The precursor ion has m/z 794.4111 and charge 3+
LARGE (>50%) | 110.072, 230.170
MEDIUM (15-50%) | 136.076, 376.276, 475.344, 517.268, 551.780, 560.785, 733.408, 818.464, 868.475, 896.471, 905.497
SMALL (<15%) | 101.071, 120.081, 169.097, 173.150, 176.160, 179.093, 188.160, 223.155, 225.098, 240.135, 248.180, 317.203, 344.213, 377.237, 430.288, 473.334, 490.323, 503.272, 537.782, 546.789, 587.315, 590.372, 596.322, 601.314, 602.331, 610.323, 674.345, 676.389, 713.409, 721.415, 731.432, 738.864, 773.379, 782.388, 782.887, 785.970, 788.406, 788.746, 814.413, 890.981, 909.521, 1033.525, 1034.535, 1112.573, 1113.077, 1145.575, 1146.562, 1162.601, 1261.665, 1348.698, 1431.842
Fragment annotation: 101.071 [Imm-Q] | 110.072 [Imm-H] | 120.081 [Imm-F] | 136.076 [Imm-Y] | 225.098 [int. HS] | 230.170 [cleaved tag] | 377.237 [b1+] | 475.344 [y2+] | 490.323 [b2+] | 517.268 [b7++] | 551.780 [b8-H2O++] | 560.785 [b8++] | 590.372 [y3+] | 601.314 [b9-H2O++] | 610.323 [b9++] | 674.345 [b10++] | 676.389 [b4+] | 721.415 [y4+] | 733.408 [b5+] | 738.864 [b11++] | 773.379 [b12-H2O++] | 782.388 [b12++] | 782.887 [b12++ isotope] | 788.406 [parent-H2O+++] | 788.746 [parent-H2O+++ isotope] | 818.464 [y5+] | 868.475 [a6+] | 896.471 [b6+] | 905.497 [y6+] | 1033.525 [b7+] | 1034.535 [y7+] | 1145.575 [y8-NH3+] | 1162.601 [y8+] | 1261.665 [y9+] | 1348.698 [y10+]
Plausible peptides:
#1 (tmt)-FLGEGYHSVQESPMDK(tmt)V (prob. 0.99)
Modified residues: a TMT 6/10/11-plex tag on the N-terminus and a TMT 6/10/11-plex tag on K16
Precursor mass error: -1.0 ppm
Intensity explained: 76%
Backbone bonds with an ion: 14 of 16
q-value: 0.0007

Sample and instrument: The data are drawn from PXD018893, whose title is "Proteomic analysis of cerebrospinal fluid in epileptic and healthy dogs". The sample was obtained from Canis lupus familiaris. Recorded for this sample: material: cerebrospinal fluid. Cleavage enzyme: trypsin. The instrument used was Q Exactive Plus.